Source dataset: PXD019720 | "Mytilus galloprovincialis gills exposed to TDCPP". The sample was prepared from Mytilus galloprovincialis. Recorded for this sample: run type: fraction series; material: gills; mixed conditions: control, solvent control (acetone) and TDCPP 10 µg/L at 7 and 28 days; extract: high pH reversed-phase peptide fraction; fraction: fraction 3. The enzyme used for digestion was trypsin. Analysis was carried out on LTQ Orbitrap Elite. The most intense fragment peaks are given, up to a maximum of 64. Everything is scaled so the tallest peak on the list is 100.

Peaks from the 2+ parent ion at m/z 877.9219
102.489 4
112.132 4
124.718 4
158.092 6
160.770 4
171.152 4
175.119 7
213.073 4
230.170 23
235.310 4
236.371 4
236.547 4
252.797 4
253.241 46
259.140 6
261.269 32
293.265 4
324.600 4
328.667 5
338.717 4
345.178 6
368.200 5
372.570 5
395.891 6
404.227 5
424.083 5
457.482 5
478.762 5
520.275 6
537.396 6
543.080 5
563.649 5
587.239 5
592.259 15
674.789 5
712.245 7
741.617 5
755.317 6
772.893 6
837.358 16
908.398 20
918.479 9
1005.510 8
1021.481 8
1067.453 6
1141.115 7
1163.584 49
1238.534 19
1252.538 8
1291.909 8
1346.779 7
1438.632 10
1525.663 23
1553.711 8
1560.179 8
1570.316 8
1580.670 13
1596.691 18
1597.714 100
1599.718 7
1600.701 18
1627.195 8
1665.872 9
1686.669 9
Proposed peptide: [+229.1629]-SC[+57.0215]DTGSAIC[+57.0215]GIQTR (near certain, 99%)
Modified residues: a TMT 6/10/11-plex tag on the N-terminus, carbamidomethylation on C2 and carbamidomethylation on C9
Elemental formula: C66[13C]4H120N21[15N]O26S2
Monoisotopic mass: 1753.8290 Da
Precursor mass error: +0.1 ppm
Share of listed intensity explained: 29%
Bond coverage: 9 of 13
Order not shown by the fragments: C2-D3, T4-G5, C9-G10, Q12-T13
Annotated peaks: y11 1163.58; cleaved tag 230.17; b7 908.40; b10 1238.53; b6 837.36; b3 592.26; y13 1438.63; y8 918.48; y9 1005.51; b8 1021.48; y1 175.12; y2-NH3 259.14; y1-NH3 158.09; y3 404.23